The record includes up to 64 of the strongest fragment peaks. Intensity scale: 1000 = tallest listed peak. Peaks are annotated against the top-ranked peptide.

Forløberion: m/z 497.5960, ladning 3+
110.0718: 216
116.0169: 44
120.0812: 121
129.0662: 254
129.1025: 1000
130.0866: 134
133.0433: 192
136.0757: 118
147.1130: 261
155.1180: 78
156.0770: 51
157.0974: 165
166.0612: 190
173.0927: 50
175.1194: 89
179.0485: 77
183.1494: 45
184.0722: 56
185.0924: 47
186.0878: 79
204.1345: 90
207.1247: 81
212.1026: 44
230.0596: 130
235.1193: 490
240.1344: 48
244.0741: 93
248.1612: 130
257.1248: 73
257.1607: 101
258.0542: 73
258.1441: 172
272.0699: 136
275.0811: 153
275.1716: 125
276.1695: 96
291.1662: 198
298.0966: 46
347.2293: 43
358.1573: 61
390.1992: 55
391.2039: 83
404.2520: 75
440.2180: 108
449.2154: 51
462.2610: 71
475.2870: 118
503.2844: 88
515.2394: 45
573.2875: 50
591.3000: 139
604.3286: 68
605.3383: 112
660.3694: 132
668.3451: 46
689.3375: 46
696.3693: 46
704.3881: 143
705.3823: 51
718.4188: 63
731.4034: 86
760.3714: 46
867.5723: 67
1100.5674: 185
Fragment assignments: {"y_1 +K": 147.1130, "y_2 +G": 204.1345, "y_3 +S": 291.1662, "y_4 +L": 404.2520, "y_5 +A": 475.2870, "y_7 +GQ": 660.3694, "y_8 +A": 731.4034, "y_12": 1100.5674, "b_2 +GV": 157.0974, "b_4 +PH": 391.2039, "b_7 +PNS": 689.3375, "b_8 +A": 760.3714, "y_1-NH3": 130.0866, "a_2": 129.1025, "internal-LSG-H2O": 240.1344, "internal-AGQ": 257.1248, "internal-LSG": 258.1441, "H immonium": 110.0718}
Hits:
- GVPHPNSAAGQALSGK (confidence 0.99)
PTMs: none
Calculated mass: 1489.7637 Da
Mass error: +1.6 ppm
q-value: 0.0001
Measured neutral mass: 1489.766 Da

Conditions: Proteolysis was carried out with trypsin. Precursors were fragmented using HCD.